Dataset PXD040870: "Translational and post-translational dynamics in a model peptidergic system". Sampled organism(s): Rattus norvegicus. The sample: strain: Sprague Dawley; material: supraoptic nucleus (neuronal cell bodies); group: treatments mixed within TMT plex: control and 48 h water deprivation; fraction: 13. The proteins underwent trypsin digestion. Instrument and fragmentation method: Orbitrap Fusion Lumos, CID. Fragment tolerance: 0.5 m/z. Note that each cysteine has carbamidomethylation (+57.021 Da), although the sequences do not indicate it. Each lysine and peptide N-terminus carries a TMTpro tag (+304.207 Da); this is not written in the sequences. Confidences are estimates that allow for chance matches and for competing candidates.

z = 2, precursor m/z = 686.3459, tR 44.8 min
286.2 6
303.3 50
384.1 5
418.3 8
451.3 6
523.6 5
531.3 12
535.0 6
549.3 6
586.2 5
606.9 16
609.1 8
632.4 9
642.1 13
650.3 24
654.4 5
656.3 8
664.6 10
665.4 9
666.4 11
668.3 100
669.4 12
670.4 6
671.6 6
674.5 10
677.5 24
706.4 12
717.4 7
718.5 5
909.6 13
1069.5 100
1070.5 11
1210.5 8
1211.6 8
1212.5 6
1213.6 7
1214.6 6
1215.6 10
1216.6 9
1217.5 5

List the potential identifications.
SANEFTDQR
Est. probability: 95%

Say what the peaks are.
- 303.3: y2
- 418.3: y3
- 666.4: y5
- 909.6: y7
- 706.4: b4
- 1069.5: b7
- 286.2: y2-NH3
- 549.3: a3
- 677.5: prec-H2O(2+)
- 1070.5: b7 13C